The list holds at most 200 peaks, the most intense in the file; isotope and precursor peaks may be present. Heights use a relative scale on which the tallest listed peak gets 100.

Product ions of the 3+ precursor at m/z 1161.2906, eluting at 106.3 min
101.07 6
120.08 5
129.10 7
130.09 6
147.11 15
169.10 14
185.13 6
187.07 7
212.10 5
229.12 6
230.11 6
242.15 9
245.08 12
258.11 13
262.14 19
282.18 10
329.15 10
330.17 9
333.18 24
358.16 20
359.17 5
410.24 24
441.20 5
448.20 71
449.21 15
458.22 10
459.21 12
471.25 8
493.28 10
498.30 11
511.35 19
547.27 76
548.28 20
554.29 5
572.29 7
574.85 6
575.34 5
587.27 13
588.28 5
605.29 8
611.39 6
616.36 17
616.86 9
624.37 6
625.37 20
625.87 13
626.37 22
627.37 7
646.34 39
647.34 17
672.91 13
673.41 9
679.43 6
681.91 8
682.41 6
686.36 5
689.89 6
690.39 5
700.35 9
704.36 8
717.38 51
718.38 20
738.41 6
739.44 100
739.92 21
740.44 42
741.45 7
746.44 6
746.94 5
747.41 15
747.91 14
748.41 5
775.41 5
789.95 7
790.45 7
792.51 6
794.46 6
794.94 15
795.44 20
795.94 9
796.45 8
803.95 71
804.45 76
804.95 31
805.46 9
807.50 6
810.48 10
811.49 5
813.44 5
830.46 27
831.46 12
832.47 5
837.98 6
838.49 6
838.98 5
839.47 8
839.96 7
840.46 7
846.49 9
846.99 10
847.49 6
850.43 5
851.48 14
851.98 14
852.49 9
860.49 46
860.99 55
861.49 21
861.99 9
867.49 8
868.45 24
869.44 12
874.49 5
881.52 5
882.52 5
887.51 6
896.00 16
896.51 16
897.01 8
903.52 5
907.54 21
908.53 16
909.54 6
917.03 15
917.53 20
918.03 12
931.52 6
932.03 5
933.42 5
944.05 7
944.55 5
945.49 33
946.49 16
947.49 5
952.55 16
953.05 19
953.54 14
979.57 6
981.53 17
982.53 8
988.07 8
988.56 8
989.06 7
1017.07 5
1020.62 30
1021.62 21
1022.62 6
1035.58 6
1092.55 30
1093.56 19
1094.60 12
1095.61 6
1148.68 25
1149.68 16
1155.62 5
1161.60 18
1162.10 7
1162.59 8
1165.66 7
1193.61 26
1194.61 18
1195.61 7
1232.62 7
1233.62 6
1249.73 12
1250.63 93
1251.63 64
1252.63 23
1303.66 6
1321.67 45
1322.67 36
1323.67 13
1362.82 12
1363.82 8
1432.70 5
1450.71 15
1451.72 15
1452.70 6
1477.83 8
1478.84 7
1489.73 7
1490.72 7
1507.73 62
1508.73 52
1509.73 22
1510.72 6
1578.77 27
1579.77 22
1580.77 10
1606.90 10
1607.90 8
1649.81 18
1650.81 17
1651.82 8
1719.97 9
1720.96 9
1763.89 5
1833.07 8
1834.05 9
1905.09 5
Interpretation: IDLRLQPALQTLDELLAAGEAGTFDIAVVDADK
Confidence: confident
Modifications: none | Molecular formula: C154H253N39O52 | Monoisotopic mass: 3480.8352 Da | Precursor mass error: +4.2 ppm | Matched intensity: 79% | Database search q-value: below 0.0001 | Species: Mus musculus | Precursor neutral mass: 3480.850 Da
Peak identities: y1 (147.11), y2 (262.14), y3 (333.18), y4 (448.20), y5 (547.27), y6 (646.34), y7 (717.38), y8 (830.46), y9 (945.49), y10 (1092.55), y11 (1193.61), y12 (1250.63), y13 (1321.67), y14 (1450.71), y15 (1507.73), y16 (1578.77), y17 (1649.81), b2 (229.12), b4 (498.30), b5 (611.39), b6 (739.44), b8 (907.54), b9 (1020.62), b10 (1148.68), b10^2 (574.85), b11 (1249.73), b11^2 (625.37), b12 (1362.82), b12^2 (681.91), b13 (1477.83), b14 (1606.90), b14^2 (803.95), b15 (1719.97), b15^2 (860.49), b16 (1833.07), b16^2 (917.03), b17^2 (952.55), b18^2 (988.07), y1-H2O (129.10), y1-NH3 (130.09), y7-NH3 (700.35), y8-NH3 (813.44), y12-H2O (1232.62), y13-H2O (1303.66), y14-H2O (1432.70), y15-H2O (1489.73), b7-NH3^2 (410.24), b11-H2O^2 (616.36), b12-H2O^2 (672.91), b14-H2O^2 (794.94), b14-NH3^2 (795.44), b15-H2O^2 (851.48), precursor-NH3^3 (1155.62), int PA (169.10), int AL (185.13), int GE (187.07), int QT-H2O (212.10), int QT (230.11), int LQ (242.15), int DE (245.08), int AGE (258.11), int PAL (282.18), int AAGE (329.15), int TLD (330.17), int LDE (358.16), int QTLD (458.22), int TLDE (459.21), int LDEL (471.25), int PALQTL (624.37), Q immonium (101.07), F immonium (120.08), int LDE M+1 (359.17), y4 M+1 (449.21), y5 M+1 (548.28), b10^2 M+1 (575.34), b11-H2O^2 M+1 (616.86), b11^2 M+1 (625.87), y6 M+1 (647.34), b12-H2O^2 M+1 (673.41), b12^2 M+1 (682.41), y7 M+1 (718.38), b6 M+1 (740.44), b14-NH3^2 M+1 (795.94), b14-NH3^2 M+2 (796.45), b14^2 M+1 (804.45), b14^2 M+2 (804.95), y8 M+1 (831.46), y8 M+2 (832.47), b15-H2O^2 M+1 (851.98), b15^2 M+1 (860.99), b15^2 M+2 (861.49), b15^2 M+3 (861.99), b8 M+1 (908.53), b8 M+2 (909.54), b16^2 M+1 (917.53), b16^2 M+2 (918.03), y9 M+1 (946.49), y9 M+2 (947.49), b17^2 M+1 (953.05), b17^2 M+2 (953.54), b18^2 M+1 (988.56), b18^2 M+2 (989.06), b9 M+1 (1021.62), b9 M+2 (1022.62), y10 M+1 (1093.56), b10 M+1 (1149.68), y11 M+1 (1194.61), y11 M+2 (1195.61), y12-H2O M+1 (1233.62), y12 M+1 (1251.63), y12 M+2 (1252.63), y13 M+1 (1322.67), y13 M+2 (1323.67), b12 M+1 (1363.82), y14 M+1 (1451.72), b13 M+1 (1478.84), y15-H2O M+1 (1490.72), y15 M+1 (1508.73), y15 M+2 (1509.73), y15 M+3 (1510.72), y16 M+1 (1579.77), y16 M+2 (1580.77), b14 M+1 (1607.90), y17 M+1 (1650.81), y17 M+2 (1651.82)

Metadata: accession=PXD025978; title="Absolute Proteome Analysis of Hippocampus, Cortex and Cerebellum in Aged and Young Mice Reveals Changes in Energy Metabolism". The sample was taken from Mus musculus. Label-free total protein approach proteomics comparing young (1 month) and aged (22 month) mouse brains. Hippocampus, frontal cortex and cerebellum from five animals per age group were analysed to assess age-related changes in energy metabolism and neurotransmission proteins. Recorded for this sample: strain: C57BL/10J; extract: SDS lysate, MED FASP LysC and trypsin digest. Protease for the digest: trypsin. MS/MS on Q Exactive HF, fragmentation by HCD.